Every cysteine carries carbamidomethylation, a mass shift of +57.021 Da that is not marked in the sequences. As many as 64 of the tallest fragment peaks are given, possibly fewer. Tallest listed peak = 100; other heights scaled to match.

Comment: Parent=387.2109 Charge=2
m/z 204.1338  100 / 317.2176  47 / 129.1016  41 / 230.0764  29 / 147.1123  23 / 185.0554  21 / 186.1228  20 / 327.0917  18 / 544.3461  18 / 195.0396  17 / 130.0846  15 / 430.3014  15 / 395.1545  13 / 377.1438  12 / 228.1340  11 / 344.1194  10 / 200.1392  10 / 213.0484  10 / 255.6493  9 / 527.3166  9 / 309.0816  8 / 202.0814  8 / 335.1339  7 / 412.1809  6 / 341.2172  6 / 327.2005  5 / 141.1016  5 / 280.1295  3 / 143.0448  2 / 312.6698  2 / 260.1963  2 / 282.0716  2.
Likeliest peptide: DNNLLGK
How sure: 99%
Theoretical neutral mass: 772.4079 Da | Share of listed intensity explained: 77%
Identified fragments:
- y1-H2O, 129.1016
- y1-NH3, 130.0846
- y1, 147.1123
- y2-H2O, 186.1228
- int(NL-CO), 200.1392
- a2, 202.0814
- y2, 204.1338
- b2-NH3, 213.0484
- int(NL), 228.1340
- b2, 230.0764
- y3, 317.2176
- b3-NH3, 327.0917
- int(NLL), 341.2172
- b3, 344.1194
- y4, 430.3014
- y5-NH3, 527.3166
- y5, 544.3461

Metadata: The sample derives from Homo sapiens. Urea lysis, trypsin digestion, Oasis HLB desalting, TiO2 phosphopeptide enrichment; LC-MS/MS on Dionex UltiMate 3000 with Q Exactive Plus, 60 min gradient, data-dependent HCD acquisition. Experimental condition: material: cancer cell line. Protease: trypsin. Which instrument? Q Exactive Plus.